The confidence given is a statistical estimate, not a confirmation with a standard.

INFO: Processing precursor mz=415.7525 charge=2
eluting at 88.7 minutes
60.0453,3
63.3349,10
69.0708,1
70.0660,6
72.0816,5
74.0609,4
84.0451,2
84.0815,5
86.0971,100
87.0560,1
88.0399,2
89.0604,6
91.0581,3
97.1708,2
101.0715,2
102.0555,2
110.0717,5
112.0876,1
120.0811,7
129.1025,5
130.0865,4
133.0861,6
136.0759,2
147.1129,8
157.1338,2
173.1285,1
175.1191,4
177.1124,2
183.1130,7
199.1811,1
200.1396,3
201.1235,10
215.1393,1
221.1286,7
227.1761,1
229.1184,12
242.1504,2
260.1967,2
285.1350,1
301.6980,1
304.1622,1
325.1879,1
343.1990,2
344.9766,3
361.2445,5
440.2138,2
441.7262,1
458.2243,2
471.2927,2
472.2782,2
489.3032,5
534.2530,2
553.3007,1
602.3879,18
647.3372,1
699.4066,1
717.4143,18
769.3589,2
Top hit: IDIQTLK
Confidence: likely
Alternatives: LDIQTIK, unlikely
Precursor neutral mass: 829.490 Da
Peak annotations (best match): 147.11 is y1+; 260.20 is y2+; 361.24 is y3+; 489.30 is y4+; 602.39 is y5+; 301.70 is y5++; 717.41 is y6+; 229.12 is b2+; 129.10 is y1-H2O+; 130.09 is y1-NH3+; 471.29 is y4-H2O+; 472.28 is y4-NH3+; 699.41 is y6-H2O+; 553.30 is b5-H2O+; 201.12 is a2+; 215.14 is internal-TL; 242.15 is internal-IQ; 325.19 is internal-IQT-H2O; 343.20 is internal-IQT; 458.22 is internal-DIQT; 74.06 is imm(T); 84.05 is imm(Q-NH3); 84.08 is imm(K-NH3); 86.10 is imm(L/I); 88.04 is imm(D); 101.07 is imm(Q)

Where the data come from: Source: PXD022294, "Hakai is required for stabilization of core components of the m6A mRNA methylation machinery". This one is from Drosophila melanogaster. Sample details: strain: S2R+; material: cells; genotype: control knockdown (lacZ dsRNA). The peptides result from digestion with trypsin. Tandem mass spectra were obtained on Q Exactive Plus by means of HCD fragmentation.